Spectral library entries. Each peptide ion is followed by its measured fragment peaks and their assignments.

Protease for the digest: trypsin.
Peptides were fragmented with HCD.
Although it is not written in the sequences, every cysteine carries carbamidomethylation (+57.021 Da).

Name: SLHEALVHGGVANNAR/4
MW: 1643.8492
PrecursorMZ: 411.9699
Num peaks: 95
141.065 3
142.068 5
147.112 23
155.117 3
157.133 6
158.092 14 y1-NH3
166.061 4
171.113 3 int VA
173.117 3
173.129 50 a2
175.107 4
175.119 61 y1
177.658 3
181.060 4
186.087 6 int AN
186.124 4
187.090 20
189.087 4
195.088 16 int HG
201.123 7 b2
215.102 5
220.598 5
223.154 4 int LH-CO
229.129 9 y2-NH3
230.081 22
235.093 18
237.134 5 int VH
239.113 6 int HE-CO
244.165 4
245.077 4
246.156 49 y2
246.670 4
251.150 8 int LH
252.109 10 int HGG
267.108 8 int HE
272.172 8
283.104 8
294.150 6
309.117 4
320.172 16 b3-H2O
323.185 8
326.147 23
338.146 8 int HEA
338.182 60 b3
340.152 5
343.173 22 y3-NH3
344.182 7
347.193 8
351.176 5 int VHGG
360.198 46 y3
371.167 5 int ANNA
372.695 19
401.159 6
401.201 35
403.216 5
429.140 7
436.741 39
440.185 55
444.241 22 b8 2+
446.259 5
449.217 16 b4-H2O
450.739 10
451.237 22
457.213 31 y4-NH3
467.223 47 b4
472.751 27 b9 2+
474.243 27 y4
485.209 10
487.259 6
487.770 5
492.259 7 b10-H2O 2+
501.261 100 b10 2+
510.273 6
511.227 38
514.301 46
536.797 39
538.262 27 b5
545.290 7
550.299 18
550.796 21 b11 2+
551.299 26 b11 2+ isotope
561.287 40
580.315 6
643.356 5
651.347 28 b6
653.356 6
692.328 49
695.331 7
722.300 6
723.377 7
724.345 20
750.415 22 b7
801.396 7
889.107 5
1494.716 5
How sure: very strong

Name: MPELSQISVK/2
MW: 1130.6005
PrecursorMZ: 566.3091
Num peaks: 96
141.031 2
145.061 5
147.113 23 y1
158.093 4
159.079 2
159.091 16
162.359 2
166.061 3
173.055 21
175.119 20
181.097 10
185.165 15
186.124 3
191.081 2
197.128 3
198.087 10
199.107 18
199.180 6
201.105 10 a2
201.123 5
213.087 2
213.159 3
216.097 17
219.198 3
222.100 2
224.399 2
227.102 37
227.176 2
229.100 5 b2
229.122 2
233.164 11
244.128 3
246.156 5
246.180 4 y2
249.126 2
251.103 6
251.150 3
253.093 4
257.162 3
258.145 11
261.159 3
270.071 4
272.124 11
275.171 11
276.214 2
280.091 4
285.135 11
288.082 54
288.132 23
306.145 4
308.085 14
311.171 3
316.159 5
322.155 5
327.439 3
333.155 3
333.188 16
333.219 9 y3
340.187 15 int PEL
341.150 5
350.152 3
358.144 17 b3
386.672 3
398.208 4
423.152 4
429.144 4
446.298 4 y4
487.250 49
491.784 4 y9-H2O 2+
492.282 10 y9-NH3 2+
496.251 95
500.785 62 y9 2+
505.274 12
537.268 4
555.276 13 int PELSQ
602.280 11
618.357 22
628.773 5
661.391 38 y6
668.366 6 int PELSQI
682.330 100
715.360 27
731.442 20
733.392 6
774.473 54 y7
776.466 4
828.450 12
845.373 28
846.387 9
862.485 15
885.502 5 y8-H2O
903.515 41 y8
907.453 5
960.432 4
961.419 4
1000.570 43 y9
How sure: very strong